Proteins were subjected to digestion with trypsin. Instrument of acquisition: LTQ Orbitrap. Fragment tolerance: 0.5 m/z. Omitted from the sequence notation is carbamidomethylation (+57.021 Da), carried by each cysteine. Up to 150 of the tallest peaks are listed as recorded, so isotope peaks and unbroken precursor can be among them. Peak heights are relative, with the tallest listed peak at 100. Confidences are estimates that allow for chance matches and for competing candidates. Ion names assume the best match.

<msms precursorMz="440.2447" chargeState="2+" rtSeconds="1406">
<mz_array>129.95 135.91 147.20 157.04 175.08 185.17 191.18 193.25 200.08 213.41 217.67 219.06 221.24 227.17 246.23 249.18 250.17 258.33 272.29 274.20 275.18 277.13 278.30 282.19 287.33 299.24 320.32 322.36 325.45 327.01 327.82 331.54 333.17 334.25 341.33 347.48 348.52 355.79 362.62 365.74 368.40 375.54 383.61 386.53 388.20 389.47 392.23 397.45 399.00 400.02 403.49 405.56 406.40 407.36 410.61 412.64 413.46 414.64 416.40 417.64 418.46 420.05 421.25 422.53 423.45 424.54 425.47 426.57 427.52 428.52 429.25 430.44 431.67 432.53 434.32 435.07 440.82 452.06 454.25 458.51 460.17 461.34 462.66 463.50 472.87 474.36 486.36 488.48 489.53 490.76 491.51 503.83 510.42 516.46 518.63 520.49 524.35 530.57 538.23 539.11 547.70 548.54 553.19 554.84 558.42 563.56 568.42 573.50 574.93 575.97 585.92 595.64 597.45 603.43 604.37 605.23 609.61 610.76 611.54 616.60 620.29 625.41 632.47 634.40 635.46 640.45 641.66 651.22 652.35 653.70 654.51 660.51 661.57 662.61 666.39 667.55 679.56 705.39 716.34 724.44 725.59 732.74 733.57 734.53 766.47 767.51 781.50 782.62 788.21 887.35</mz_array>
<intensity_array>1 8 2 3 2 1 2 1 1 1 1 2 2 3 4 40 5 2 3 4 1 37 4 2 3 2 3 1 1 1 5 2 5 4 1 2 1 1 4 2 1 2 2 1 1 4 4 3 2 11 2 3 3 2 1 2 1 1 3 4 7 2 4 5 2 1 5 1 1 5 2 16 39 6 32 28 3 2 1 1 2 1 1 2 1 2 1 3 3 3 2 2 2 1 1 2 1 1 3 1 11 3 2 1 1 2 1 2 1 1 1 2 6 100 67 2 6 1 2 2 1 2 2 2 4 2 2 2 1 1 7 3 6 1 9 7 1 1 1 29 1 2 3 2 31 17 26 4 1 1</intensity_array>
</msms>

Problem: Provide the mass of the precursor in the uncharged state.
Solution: Evaluating 2 × (m/z − 1.00728) gives 878.475 Da.

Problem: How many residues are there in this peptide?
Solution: The peptide has 7 residues.

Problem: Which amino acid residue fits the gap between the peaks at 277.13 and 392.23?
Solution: A residue mass of 115.03, that of aspartate (D), matches the observed gap of 115.10.

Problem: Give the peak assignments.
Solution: y3 389.47 | y4 488.48 | y5 603.43 | y6 766.47 | b2 277.13 | b3 392.23 | a2 249.18 | p-H2O 2+ 431.67 | y6 iso1 767.51

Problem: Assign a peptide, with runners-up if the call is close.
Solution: IYDVIEK
Est. probability: 0.95

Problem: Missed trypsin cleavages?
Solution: None present.